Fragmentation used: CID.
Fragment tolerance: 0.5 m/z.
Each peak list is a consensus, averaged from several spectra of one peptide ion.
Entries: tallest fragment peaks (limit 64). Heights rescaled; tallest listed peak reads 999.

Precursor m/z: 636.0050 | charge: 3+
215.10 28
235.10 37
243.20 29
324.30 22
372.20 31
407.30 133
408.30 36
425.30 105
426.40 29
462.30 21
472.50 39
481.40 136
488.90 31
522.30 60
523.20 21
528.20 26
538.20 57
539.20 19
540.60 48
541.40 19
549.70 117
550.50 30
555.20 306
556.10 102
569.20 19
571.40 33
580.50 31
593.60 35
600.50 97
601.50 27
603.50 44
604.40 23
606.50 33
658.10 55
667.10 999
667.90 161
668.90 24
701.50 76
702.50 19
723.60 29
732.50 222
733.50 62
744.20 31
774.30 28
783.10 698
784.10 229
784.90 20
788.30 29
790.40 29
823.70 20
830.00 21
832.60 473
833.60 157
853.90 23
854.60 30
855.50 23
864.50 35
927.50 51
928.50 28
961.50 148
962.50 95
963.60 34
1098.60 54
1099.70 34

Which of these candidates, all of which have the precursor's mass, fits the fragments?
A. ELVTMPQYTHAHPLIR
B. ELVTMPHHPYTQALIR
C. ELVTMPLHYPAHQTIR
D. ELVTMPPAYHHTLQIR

ELVTMPHHPYTQALIR, option B. How many b and y ions does each candidate match? 8 for A, 14 for B, 6 for C and 5 for D.

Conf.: 99%
Identified fragments: 600.50 [y5]; 701.50 [y6]; 864.50 [y7]; 961.50 [y8]; 481.40 [y8^2]; 1098.60 [y9]; 667.10 [y11^2]; 732.50 [y12^2]; 783.10 [y13^2]; 832.60 [y14^2]; 555.20 [y14^3]; 243.20 [b2]; 603.50 [b10^2]; 324.30 [b3-18]; 425.30 [b4-18]; 790.40 [b7-18]; 927.50 [b8-18]; 215.10 [a2]; 549.70 [y9^2 or y14-18^3]; 426.40 [b4-18 isotope]; 601.50 [y5 isotope]; 702.50 [y6 isotope]; 928.50 [b8-18 isotope]; 962.50 [y8 isotope]; 1099.70 [y9 isotope]